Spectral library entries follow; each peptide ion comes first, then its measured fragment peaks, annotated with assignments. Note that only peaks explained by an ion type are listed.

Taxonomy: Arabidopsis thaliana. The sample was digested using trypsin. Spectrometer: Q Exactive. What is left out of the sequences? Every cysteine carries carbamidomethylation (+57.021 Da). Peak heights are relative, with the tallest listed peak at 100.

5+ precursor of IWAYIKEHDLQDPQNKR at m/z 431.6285
321.688 100 y5++
417.256 17 y3
540.948 7 y13+++
545.310 21 y4
618.992 22 y15+++
625.824 8 y10++
642.371 67 y5
690.331 20 y11++
754.393 24 y12++
757.393 10 y6
Confidence: near certain